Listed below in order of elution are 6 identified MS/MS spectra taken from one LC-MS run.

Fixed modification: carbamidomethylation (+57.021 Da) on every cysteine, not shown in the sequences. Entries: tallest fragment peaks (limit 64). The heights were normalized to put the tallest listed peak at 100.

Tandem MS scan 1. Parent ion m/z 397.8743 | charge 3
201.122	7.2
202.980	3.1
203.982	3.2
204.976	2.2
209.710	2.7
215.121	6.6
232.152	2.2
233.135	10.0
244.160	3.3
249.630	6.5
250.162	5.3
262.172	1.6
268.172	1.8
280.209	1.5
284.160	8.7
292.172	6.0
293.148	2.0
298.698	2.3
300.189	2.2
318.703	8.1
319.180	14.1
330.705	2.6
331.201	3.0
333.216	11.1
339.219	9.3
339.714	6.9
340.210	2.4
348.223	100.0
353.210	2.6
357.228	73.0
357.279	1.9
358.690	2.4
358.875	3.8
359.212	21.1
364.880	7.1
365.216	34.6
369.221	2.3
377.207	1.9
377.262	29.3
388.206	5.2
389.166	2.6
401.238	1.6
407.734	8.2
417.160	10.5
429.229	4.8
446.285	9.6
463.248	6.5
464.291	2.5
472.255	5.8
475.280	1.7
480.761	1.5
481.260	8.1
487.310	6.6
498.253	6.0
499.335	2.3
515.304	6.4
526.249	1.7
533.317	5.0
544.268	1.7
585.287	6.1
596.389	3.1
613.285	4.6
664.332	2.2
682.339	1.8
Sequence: R[Label:13C(6)]EHS[Phospho]PSK[Label:2H(4)]EK[Label:2H(4)] [fairly confident]
Error: +1.6 ppm | Explained intensity: 17% | Cleavages seen: 4 of 8 | Order not fixed by the main ion series: R1-E2, S6-K9
Fragment annotation:
201.122	7.2 ?
202.980	3.1 ?
203.982	3.2 ?
204.976	2.2 ?
209.710	2.7 ?
215.121	6.6 b3++
232.152	2.2 ?
233.135	10.0 ?
244.160	3.3 ?
249.630	6.5 b4-H3PO4++
250.162	5.3 ?
262.172	1.6 y2-H2O
268.172	1.8 ?
280.209	1.5 ?
284.160	8.7 ?
292.172	6.0 b2
293.148	2.0 ?
298.698	2.3 y5++
300.189	2.2 ?
318.703	8.1 ?
319.180	14.1 ?
330.705	2.6 ?
331.201	3.0 ?
333.216	11.1 ?
339.219	9.3 ?
339.714	6.9 ?
340.210	2.4 ?
348.223	100.0 ?
353.210	2.6 ?
357.228	73.0 ?
357.279	1.9 ?
358.690	2.4 ?
358.875	3.8 ?
359.212	21.1 ?
364.880	7.1 ?
365.216	34.6 parent-H3PO4+++
369.221	2.3 ?
377.207	1.9 ?
377.262	29.3 ?
388.206	5.2 ?
389.166	2.6 ?
401.238	1.6 a3
407.734	8.2 b7-H3PO4++
417.160	10.5 ?
429.229	4.8 b3
446.285	9.6 ?
463.248	6.5 ?
464.291	2.5 ?
472.255	5.8 b8-H3PO4++
475.280	1.7 ?
480.761	1.5 ?
481.260	8.1 ?
487.310	6.6 ?
498.253	6.0 b4-H3PO4
499.335	2.3 y4
515.304	6.4 ?
526.249	1.7 ?
533.317	5.0 ?
544.268	1.7 ?
585.287	6.1 ?
596.389	3.1 y5
613.285	4.6 ?
664.332	2.2 ?
682.339	1.8 b6-H3PO4

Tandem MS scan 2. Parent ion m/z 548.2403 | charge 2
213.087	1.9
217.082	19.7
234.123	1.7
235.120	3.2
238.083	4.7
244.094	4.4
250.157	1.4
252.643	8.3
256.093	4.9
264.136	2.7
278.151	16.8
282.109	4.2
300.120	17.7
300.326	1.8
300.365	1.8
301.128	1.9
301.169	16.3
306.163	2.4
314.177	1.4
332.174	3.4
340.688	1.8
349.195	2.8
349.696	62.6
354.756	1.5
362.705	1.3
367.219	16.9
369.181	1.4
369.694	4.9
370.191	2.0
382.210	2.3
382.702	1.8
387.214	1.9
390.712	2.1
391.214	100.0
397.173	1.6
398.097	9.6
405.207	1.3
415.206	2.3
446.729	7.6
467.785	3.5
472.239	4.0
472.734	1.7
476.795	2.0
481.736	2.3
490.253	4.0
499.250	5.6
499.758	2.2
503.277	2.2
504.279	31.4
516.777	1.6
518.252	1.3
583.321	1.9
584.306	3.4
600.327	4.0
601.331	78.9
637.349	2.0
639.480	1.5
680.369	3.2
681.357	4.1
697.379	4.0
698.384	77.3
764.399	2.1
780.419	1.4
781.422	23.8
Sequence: SET[Phospho]PPHWR[Label:13C(6)] [confident]
Error: +1.7 ppm | Explained intensity: 78% | Cleavages seen: 5 of 7 | Order not fixed by the main ion series: S1-E2, W7-R8
Fragment annotation:
213.087	1.9 ?
217.082	19.7 b2
234.123	1.7 ?
235.120	3.2 int PH
238.083	4.7 ?
244.094	4.4 ?
250.157	1.4 ?
252.643	8.3 ?
256.093	4.9 ?
264.136	2.7 ?
278.151	16.8 ?
282.109	4.2 ?
300.120	17.7 b3-H3PO4
300.326	1.8 ?
300.365	1.8 ?
301.128	1.9 ?
301.169	16.3 y4++
306.163	2.4 ?
314.177	1.4 ?
332.174	3.4 int PPH
340.688	1.8 ?
349.195	2.8 ?
349.696	62.6 y5++
354.756	1.5 ?
362.705	1.3 ?
367.219	16.9 y2
369.181	1.4 ?
369.694	4.9 ?
370.191	2.0 ?
382.210	2.3 ?
382.702	1.8 ?
387.214	1.9 ?
390.712	2.1 ?
391.214	100.0 y6-H3PO4++
397.173	1.6 b4-H3PO4
398.097	9.6 b3
405.207	1.3 ?
415.206	2.3 ?
446.729	7.6 ?
467.785	3.5 ?
472.239	4.0 ?
472.734	1.7 ?
476.795	2.0 ?
481.736	2.3 ?
490.253	4.0 ?
499.250	5.6 parent-H3PO4++
499.758	2.2 ?
503.277	2.2 ?
504.279	31.4 y3
516.777	1.6 ?
518.252	1.3 int PPHW
583.321	1.9 y4-H2O
584.306	3.4 y4-NH3
600.327	4.0 ?
601.331	78.9 y4
637.349	2.0 ?
639.480	1.5 ?
680.369	3.2 ?
681.357	4.1 y5-NH3
697.379	4.0 ?
698.384	77.3 y5
764.399	2.1 ?
780.419	1.4 ?
781.422	23.8 y6-H3PO4

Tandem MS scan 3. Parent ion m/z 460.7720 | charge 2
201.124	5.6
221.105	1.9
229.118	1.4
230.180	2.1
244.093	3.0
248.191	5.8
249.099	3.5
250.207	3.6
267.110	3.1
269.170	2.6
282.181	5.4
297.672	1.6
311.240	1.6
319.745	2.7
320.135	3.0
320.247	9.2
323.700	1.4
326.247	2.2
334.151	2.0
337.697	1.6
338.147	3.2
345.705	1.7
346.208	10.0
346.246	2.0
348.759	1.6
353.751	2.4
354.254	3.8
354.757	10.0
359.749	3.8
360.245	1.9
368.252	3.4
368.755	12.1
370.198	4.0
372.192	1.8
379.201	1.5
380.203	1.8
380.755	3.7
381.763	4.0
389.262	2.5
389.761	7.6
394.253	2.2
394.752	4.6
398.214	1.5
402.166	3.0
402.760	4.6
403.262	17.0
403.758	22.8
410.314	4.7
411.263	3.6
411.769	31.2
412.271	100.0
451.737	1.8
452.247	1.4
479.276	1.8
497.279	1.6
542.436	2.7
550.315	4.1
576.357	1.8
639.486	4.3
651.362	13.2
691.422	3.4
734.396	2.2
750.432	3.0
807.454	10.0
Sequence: LGVTANDVK[Label:2H(4)] [fairly confident]
Error: +1.9 ppm | Explained intensity: 9% | Cleavages seen: 6 of 8 | Order not fixed by the main ion series: N6-D7, V8-K9
Fragment annotation:
201.124	5.6 ?
221.105	1.9 ?
229.118	1.4 ?
230.180	2.1 ?
244.093	3.0 ?
248.191	5.8 ?
249.099	3.5 ?
250.207	3.6 y2
267.110	3.1 ?
269.170	2.6 ?
282.181	5.4 ?
297.672	1.6 ?
311.240	1.6 ?
319.745	2.7 ?
320.135	3.0 ?
320.247	9.2 ?
323.700	1.4 ?
326.247	2.2 ?
334.151	2.0 ?
337.697	1.6 ?
338.147	3.2 ?
345.705	1.7 ?
346.208	10.0 ?
346.246	2.0 ?
348.759	1.6 ?
353.751	2.4 ?
354.254	3.8 ?
354.757	10.0 ?
359.749	3.8 ?
360.245	1.9 ?
368.252	3.4 ?
368.755	12.1 ?
370.198	4.0 ?
372.192	1.8 ?
379.201	1.5 ?
380.203	1.8 ?
380.755	3.7 ?
381.763	4.0 ?
389.262	2.5 ?
389.761	7.6 ?
394.253	2.2 ?
394.752	4.6 ?
398.214	1.5 ?
402.166	3.0 ?
402.760	4.6 ?
403.262	17.0 ?
403.758	22.8 ?
410.314	4.7 ?
411.263	3.6 ?
411.769	31.2 ?
412.271	100.0 ?
451.737	1.8 ?
452.247	1.4 ?
479.276	1.8 y4
497.279	1.6 ?
542.436	2.7 ?
550.315	4.1 y5
576.357	1.8 ?
639.486	4.3 ?
651.362	13.2 y6
691.422	3.4 ?
734.396	2.2 ?
750.432	3.0 y7
807.454	10.0 y8

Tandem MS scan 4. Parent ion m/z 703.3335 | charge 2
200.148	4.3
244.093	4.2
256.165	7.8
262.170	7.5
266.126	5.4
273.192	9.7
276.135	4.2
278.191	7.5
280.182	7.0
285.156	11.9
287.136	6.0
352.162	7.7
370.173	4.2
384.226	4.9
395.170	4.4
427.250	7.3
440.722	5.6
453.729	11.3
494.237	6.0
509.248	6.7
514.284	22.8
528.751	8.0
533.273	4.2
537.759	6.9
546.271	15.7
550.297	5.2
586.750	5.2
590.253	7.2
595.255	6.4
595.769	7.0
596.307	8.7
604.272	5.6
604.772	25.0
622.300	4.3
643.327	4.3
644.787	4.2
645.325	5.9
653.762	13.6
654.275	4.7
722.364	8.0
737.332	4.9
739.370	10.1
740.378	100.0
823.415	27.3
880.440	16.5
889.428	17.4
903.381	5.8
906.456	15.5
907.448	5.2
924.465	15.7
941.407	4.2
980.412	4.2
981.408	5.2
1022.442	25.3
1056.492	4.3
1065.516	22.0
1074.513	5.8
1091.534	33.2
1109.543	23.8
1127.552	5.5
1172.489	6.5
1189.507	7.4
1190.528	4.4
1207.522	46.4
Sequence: VVGQTT[Phospho]PESFEK[Label:2H(4)] [fairly confident]
Error: +3.5 ppm | Explained intensity: 48% | Cleavages seen: 8 of 11 | Order not fixed by the main ion series: T5-T6, E11-K12
Fragment annotation:
200.148	4.3 ?
244.093	4.2 ?
256.165	7.8 b3
262.170	7.5 y2-H2O
266.126	5.4 ?
273.192	9.7 ?
276.135	4.2 ?
278.191	7.5 ?
280.182	7.0 y2
285.156	11.9 int VGQ
287.136	6.0 int GQT
352.162	7.7 ?
370.173	4.2 ?
384.226	4.9 b4
395.170	4.4 ?
427.250	7.3 y3
440.722	5.6 ?
453.729	11.3 ?
494.237	6.0 ?
509.248	6.7 ?
514.284	22.8 y4
528.751	8.0 ?
533.273	4.2 ?
537.759	6.9 ?
546.271	15.7 ?
550.297	5.2 ?
586.750	5.2 ?
590.253	7.2 ?
595.255	6.4 y10-H2O++
595.769	7.0 ?
596.307	8.7 ?
604.272	5.6 ?
604.772	25.0 ?
622.300	4.3 ?
643.327	4.3 y5
644.787	4.2 ?
645.325	5.9 ?
653.762	13.6 ?
654.275	4.7 ?
722.364	8.0 y6-H2O
737.332	4.9 ?
739.370	10.1 ?
740.378	100.0 y6
823.415	27.3 y7-H3PO4
880.440	16.5 ?
889.428	17.4 ?
903.381	5.8 y7-H2O
906.456	15.5 ?
907.448	5.2 ?
924.465	15.7 y8-H3PO4
941.407	4.2 ?
980.412	4.2 ?
981.408	5.2 ?
1022.442	25.3 y8
1056.492	4.3 ?
1065.516	22.0 ?
1074.513	5.8 ?
1091.534	33.2 ?
1109.543	23.8 y10-H3PO4
1127.552	5.5 ?
1172.489	6.5 ?
1189.507	7.4 y10-H2O
1190.528	4.4 ?
1207.522	46.4 y10

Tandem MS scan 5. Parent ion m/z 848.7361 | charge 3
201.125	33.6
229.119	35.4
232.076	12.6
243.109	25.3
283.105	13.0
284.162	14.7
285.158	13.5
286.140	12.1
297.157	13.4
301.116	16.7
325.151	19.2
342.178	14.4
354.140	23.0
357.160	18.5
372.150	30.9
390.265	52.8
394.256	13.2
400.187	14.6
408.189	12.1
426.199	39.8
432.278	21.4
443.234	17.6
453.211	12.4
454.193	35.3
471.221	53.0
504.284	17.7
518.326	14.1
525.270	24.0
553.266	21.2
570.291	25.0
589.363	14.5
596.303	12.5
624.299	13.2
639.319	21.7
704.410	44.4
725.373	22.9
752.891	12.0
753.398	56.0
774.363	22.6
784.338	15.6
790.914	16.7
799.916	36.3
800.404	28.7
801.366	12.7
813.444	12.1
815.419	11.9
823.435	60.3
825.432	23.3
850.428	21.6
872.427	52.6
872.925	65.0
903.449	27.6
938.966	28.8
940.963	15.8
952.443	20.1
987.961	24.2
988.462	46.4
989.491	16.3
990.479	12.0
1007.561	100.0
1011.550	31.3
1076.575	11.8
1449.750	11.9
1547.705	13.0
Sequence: VEGNAVACPVSSAQS[Phospho]PPHSAGAPAAK[Label:2H(4)] [fairly confident]
Error: +3.4 ppm | Explained intensity: 67% | Cleavages seen: 13 of 25 | Order not fixed by the main ion series: V1-E2, P9-V10, S11-S15, H18-S19, G21-A22, P23-K26
Fragment annotation:
201.125	33.6 a2
229.119	35.4 b2
232.076	12.6 int AC
243.109	25.3 int GNA
283.105	13.0 int EGN-H2O
284.162	14.7 int PVS
285.158	13.5 int NAV
286.140	12.1 b3
297.157	13.4 int AGAP
301.116	16.7 int EGN
325.151	19.2 ?
342.178	14.4 int GNAV
354.140	23.0 ?
357.160	18.5 int CPV
372.150	30.9 int EGNA
390.265	52.8 y4
394.256	13.2 ?
400.187	14.6 b4
408.189	12.1 ?
426.199	39.8 ?
432.278	21.4 ?
443.234	17.6 ?
453.211	12.4 b5-H2O
454.193	35.3 b5-NH3
471.221	53.0 b5
504.284	17.7 y11++
518.326	14.1 y6
525.270	24.0 ?
553.266	21.2 b6-NH3
570.291	25.0 b6
589.363	14.5 y7
596.303	12.5 ?
624.299	13.2 b7-NH3
639.319	21.7 ?
704.410	44.4 ?
725.373	22.9 y16-H3PO4++
752.891	12.0 ?
753.398	56.0 ?
774.363	22.6 y16++
784.338	15.6 b8-NH3
790.914	16.7 ?
799.916	36.3 ?
800.404	28.7 ?
801.366	12.7 b8
813.444	12.1 y9
815.419	11.9 ?
823.435	60.3 y18-H3PO4++
825.432	23.3 ?
850.428	21.6 ?
872.427	52.6 y18++
872.925	65.0 y18++ iso1
903.449	27.6 y19-H3PO4++
938.966	28.8 y20-H3PO4++
940.963	15.8 ?
952.443	20.1 y19++
987.961	24.2 y20++
988.462	46.4 y20++ iso1
989.491	16.3 ?
990.479	12.0 ?
1007.561	100.0 y11
1011.550	31.3 ?
1076.575	11.8 y12-H3PO4
1449.750	11.9 y16-H3PO4
1547.705	13.0 y16

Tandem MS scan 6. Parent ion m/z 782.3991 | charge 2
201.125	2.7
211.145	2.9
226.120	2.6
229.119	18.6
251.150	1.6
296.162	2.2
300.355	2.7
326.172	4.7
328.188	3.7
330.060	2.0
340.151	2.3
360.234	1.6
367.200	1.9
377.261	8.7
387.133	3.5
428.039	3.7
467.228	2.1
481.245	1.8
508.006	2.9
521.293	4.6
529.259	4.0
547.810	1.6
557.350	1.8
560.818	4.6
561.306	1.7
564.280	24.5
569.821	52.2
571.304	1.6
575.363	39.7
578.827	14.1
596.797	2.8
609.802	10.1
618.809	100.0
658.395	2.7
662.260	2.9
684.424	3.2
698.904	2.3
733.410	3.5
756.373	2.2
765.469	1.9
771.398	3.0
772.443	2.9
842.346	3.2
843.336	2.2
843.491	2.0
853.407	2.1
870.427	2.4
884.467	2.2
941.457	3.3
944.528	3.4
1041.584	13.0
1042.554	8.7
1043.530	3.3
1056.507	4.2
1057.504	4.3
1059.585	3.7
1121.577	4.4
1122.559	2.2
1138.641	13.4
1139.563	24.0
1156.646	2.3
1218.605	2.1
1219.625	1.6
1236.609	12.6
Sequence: IDVPPTANT[Phospho]PTPVR[Label:13C(6)] [confident]
Error: +2.3 ppm | Explained intensity: 70% | Cleavages seen: 8 of 13 | Order not fixed by the main ion series: I1-D2, P5-T6, P10-T11, P12-R14
Fragment annotation:
201.125	2.7 a2
211.145	2.9 ?
226.120	2.6 ?
229.119	18.6 b2
251.150	1.6 ?
296.162	2.2 int PPT
300.355	2.7 ?
326.172	4.7 ?
328.188	3.7 b3
330.060	2.0 ?
340.151	2.3 ?
360.234	1.6 y3-NH3
367.200	1.9 int PPTA
377.261	8.7 y3
387.133	3.5 ?
428.039	3.7 ?
467.228	2.1 ?
481.245	1.8 int PPTAN
508.006	2.9 ?
521.293	4.6 y10-H3PO4++
529.259	4.0 ?
547.810	1.6 ?
557.350	1.8 y5-H2O
560.818	4.6 ?
561.306	1.7 ?
564.280	24.5 ?
569.821	52.2 y11-H3PO4++
571.304	1.6 ?
575.363	39.7 y5
578.827	14.1 ?
596.797	2.8 ?
609.802	10.1 y11-H2O++
618.809	100.0 y11++
658.395	2.7 y6-H3PO4
662.260	2.9 int PPTANT[Phospho]
684.424	3.2 ?
698.904	2.3 ?
733.410	3.5 parent-H3PO4++
756.373	2.2 y6
765.469	1.9 ?
771.398	3.0 ?
772.443	2.9 y7-H3PO4
842.346	3.2 ?
843.336	2.2 ?
843.491	2.0 ?
853.407	2.1 ?
870.427	2.4 y7
884.467	2.2 ?
941.457	3.3 y8
944.528	3.4 y9-H3PO4
1041.584	13.0 y10-H3PO4
1042.554	8.7 ?
1043.530	3.3 ?
1056.507	4.2 ?
1057.504	4.3 ?
1059.585	3.7 ?
1121.577	4.4 ?
1122.559	2.2 ?
1138.641	13.4 y11-H3PO4
1139.563	24.0 y10
1156.646	2.3 ?
1218.605	2.1 y11-H2O
1219.625	1.6 ?
1236.609	12.6 y11

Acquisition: The sample was prepared from Homo sapiens. Conditions of this sample: strain: Jurkat (CD22BBz CAR clone) co-incubated with NALM6; material: cells; time: 15 min co-incubation; extract: phosphopeptides (TiO2 and Fe-NTA enrichment); fraction: high pH fraction 11. Protease for the digest: trypsin. Instrument used: Q Exactive HF-X. Fragmentation used: HCD.